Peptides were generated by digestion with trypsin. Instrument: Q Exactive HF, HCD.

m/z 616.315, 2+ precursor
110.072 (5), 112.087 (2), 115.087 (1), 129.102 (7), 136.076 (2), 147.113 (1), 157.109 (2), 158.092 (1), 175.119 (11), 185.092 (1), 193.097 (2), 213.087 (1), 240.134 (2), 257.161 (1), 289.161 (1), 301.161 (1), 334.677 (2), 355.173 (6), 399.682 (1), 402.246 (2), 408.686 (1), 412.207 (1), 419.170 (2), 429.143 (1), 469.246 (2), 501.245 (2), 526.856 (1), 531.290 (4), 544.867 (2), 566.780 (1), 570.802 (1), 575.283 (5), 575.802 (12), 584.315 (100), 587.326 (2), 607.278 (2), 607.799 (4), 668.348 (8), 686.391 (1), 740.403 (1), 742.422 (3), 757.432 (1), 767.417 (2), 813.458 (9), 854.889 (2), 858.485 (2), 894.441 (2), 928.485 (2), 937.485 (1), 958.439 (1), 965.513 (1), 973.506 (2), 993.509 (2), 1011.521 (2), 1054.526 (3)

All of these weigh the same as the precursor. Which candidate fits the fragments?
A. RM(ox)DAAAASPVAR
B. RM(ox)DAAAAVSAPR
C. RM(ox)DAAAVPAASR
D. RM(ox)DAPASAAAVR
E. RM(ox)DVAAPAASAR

Chosen: D (RM(ox)DAPASAAAVR). Matching the b and y ions to the spectrum gives 5 for A, 5 for B, 5 for C, 7 for D and 4 for E.

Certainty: high, 99%
Peaks accounted for: imm. R-17 = 112.09, y1-18 = 157.11, y1-17 = 158.09, y1 = 175.12, y2-17 = 257.16, b3-64 = 355.17, b8-18^2 = 399.68, b8^2 = 408.69, b3 = 419.17, parent-64^2 = 584.32, parent-17^2 = 607.80, y8 = 742.42, y9 = 813.46, b10-64 = 894.44, y10 = 928.49, b10 = 958.44, b11-64 = 993.51, y11-64 = 1011.52